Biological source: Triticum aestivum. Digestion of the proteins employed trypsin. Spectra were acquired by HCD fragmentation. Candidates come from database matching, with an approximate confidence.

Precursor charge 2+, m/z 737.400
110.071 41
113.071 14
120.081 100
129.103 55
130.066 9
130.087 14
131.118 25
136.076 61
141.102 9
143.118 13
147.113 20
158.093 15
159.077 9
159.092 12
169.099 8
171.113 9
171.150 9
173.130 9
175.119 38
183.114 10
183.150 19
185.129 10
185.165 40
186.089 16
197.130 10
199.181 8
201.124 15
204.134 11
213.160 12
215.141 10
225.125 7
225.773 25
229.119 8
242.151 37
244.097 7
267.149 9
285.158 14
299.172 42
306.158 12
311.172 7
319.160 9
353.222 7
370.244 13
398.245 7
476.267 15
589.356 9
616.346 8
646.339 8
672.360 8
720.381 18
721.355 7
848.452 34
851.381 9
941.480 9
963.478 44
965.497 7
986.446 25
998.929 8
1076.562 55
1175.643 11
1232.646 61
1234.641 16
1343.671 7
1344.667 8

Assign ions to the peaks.
175.119 y1 +R, 306.158 y2 +M, 476.267 y4 +AV, 589.356 y5 +I, 848.452 y7 +QM, 963.478 y8 +D, 1076.562 y9 +I, 1175.643 y10 +V, 1232.646 y11 +G, 242.151 b2 +IQ, 299.172 b3 +G, 398.245 b4 +V, 158.093 y1-17, 1343.671 y12-17, 225.125 b2-17, 370.244 a4, 285.158 internal QGV, 1344.667 y12-17+i

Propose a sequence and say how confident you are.
IQGVIDQMIAVMR
Certainty: 99%

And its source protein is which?
Peptide deformylase (LOC123065402, A0A9R1JU12), residues 98 to 110 (other genes whose proteins hold it: 2).

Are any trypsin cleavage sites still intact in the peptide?
The peptide contains none.